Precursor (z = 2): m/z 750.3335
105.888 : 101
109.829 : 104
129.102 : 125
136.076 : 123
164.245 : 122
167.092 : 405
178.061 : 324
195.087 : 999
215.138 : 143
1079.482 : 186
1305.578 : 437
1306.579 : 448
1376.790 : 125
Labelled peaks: 129.102 [y1-H2O]; 136.076 [imm Y]; 167.092 [a2]; 195.087 [b2]; 1079.482 [y8]; 1305.578 [y10]; 1306.579 [y10 13C]
First choice: GHPEMDFTQYFK
Estimated confidence: tentative
Not ruled out: none
Measured neutral mass: 1498.652 Da

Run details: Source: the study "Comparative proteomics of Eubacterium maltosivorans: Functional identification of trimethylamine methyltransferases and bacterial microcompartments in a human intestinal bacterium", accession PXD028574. Origin (species): Eubacterium maltosivorans. The protease used was trypsin. The instrument in this experiment was Orbitrap Exploris 480; ions were fragmented by HCD.